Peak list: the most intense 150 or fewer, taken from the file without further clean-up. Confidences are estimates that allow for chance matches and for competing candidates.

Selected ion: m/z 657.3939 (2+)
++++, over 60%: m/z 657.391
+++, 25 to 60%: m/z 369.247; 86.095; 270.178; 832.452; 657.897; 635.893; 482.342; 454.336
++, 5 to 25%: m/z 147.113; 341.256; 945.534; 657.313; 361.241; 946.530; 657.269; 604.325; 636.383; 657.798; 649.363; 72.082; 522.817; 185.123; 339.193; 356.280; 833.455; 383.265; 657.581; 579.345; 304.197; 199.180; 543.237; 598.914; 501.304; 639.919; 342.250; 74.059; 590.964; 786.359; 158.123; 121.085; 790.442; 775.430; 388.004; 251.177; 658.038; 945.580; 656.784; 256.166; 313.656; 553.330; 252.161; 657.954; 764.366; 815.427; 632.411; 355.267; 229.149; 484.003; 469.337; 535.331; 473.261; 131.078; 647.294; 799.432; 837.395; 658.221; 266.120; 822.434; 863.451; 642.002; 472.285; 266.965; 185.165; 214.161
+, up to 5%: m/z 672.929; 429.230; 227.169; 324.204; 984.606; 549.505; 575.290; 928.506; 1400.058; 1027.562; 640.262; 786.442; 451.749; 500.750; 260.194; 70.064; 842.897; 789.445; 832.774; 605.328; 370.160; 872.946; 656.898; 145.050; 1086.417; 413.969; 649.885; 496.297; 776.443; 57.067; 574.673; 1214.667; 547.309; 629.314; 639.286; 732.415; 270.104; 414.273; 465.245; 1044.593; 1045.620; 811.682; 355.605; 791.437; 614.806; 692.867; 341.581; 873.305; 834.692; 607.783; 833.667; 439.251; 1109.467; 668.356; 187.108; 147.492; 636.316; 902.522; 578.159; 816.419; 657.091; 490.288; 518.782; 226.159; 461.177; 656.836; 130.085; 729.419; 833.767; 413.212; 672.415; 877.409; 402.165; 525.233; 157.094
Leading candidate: VGLVIGK(+43.01)GGETIK
Match confidence: 90%
Mods: carbamylation on K7
Formula: C58H104N16O18
Intensity explained: 49%
Cleavages seen: 11 of 12
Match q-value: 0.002
Source protein: Far upstream element-binding protein 2 (L484_019523, W9R3G4)
Observed mass: 1312.773 Da
Order not fixed by the main ion series: V1-G2
Annotated peaks: 72.082 Imm-V; 74.059 Imm-T; 86.095 Imm-L/I; 130.085 y1-NH3; 147.113 y1; 157.094 b2; 260.194 y2; 270.178 b3; 341.256 a4; 361.241 y3; 369.247 b4; 383.265 internal GLVI; 454.336 a5; 472.285 y4-H2O; 473.261 y4-NH3; 482.342 b5; 490.288 y4; 518.782 b11-H2O 2+; 547.309 y5; 579.345 y11 2+; 604.325 y6; 605.328 y6 13C; 657.391 p 2+; 657.897 p 2+ 13C; 775.430 y7; 815.427 y8-NH3; 832.452 y8; 833.455 y8 13C; 928.506 y9-NH3; 945.534 y9; 946.530 y9 13C; 1027.562 y10-NH3; 1044.593 y10

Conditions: Taxon: Morus alba. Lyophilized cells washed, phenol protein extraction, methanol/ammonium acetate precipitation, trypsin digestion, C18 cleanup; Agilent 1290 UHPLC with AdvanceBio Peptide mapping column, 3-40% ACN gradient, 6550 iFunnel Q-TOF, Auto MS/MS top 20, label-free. Experimental condition: material: suspension culture cells; extract: total protein, phenol extraction, tryptic digest. Enzyme: trypsin. Instrument: 6550 iFunnel Q-TOF LC/MS, CID.